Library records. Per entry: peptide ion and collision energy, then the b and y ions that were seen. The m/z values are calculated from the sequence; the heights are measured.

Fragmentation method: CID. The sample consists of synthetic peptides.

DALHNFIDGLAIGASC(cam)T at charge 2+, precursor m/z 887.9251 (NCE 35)
280.096	5 <y2>
367.128	9 <y3>
437.214	2 <b4>
438.165	3 <y4>
492.233	1 <b9^2>
495.187	25 <y5>
548.775	2 <b10^2>
551.257	2 <b5>
584.293	3 <b11^2>
608.271	31 <y6>
640.835	6 <b12^2>
669.346	4 <b13^2>
679.308	29 <y7>
698.326	14 <b6>
704.865	5 <b14^2>
738.351	3 <y14^2>
748.381	9 <b15^2>
792.392	8 <y8>
794.893	7 <y15^2>
811.410	73 <b7>
828.396	20 <b16^2>
830.412	5 <y16^2>
849.413	7 <y9>
926.437	12 <b8>
964.440	49 <y10>
983.458	7 <b9>
1077.525	10 <y11>
1096.542	41 <b10>
1167.579	47 <b11>
1224.593	2 <y12>
1280.663	100 <b12>
1337.685	10 <b13>
1338.636	7 <y13>
1408.722	28 <b14>
1475.695	1 <y14>
1495.754	10 <b15>

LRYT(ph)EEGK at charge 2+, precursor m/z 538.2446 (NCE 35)
204.134	100 <y2>
270.192	17 <b2>
333.177	37 <y3>
433.256	10 <b3>
462.219	63 <y4>
481.703	7 <y7^2>
614.270	16 <b4>
643.233	3 <y5>
743.312	20 <b5>
806.297	10 <y6>
872.355	91 <b6>
929.376	16 <b7>

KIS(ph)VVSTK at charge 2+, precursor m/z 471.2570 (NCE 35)
147.113	12 <y1>
242.186	40 <b2>
248.160	16 <y2>
267.168	3 <y5^2>
335.193	100 <y3>
347.680	3 <b6^2>
398.204	5 <b7^2>
407.210	8 <y7^2>
409.185	8 <b3>
434.261	45 <y4>
508.253	3 <b4>
533.329	62 <y5>
607.321	29 <b5>
694.354	6 <b6>
700.328	73 <y6>
795.401	10 <b7>
813.412	30 <y7>

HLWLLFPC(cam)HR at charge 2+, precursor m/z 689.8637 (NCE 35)
251.150	34 <b2>
312.178	3 <y2>
332.202	4 <b5^2>
358.668	2 <y5^2>
415.211	4 <y6^2>
437.230	19 <b3>
454.263	1 <b7^2>
472.209	4 <y3>
534.278	2 <b8^2>
550.314	31 <b4>
564.792	13 <y8^2>
569.261	66 <y4>
602.808	5 <b9^2>
621.334	15 <y9^2>
663.398	41 <b5>
716.330	59 <y5>
810.466	47 <b6>
829.414	50 <y6>
907.519	1 <b7>
942.498	46 <y7>
1067.550	1 <b8>
1128.577	100 <y8>
1204.608	15 <b9>
1241.661	5 <y9>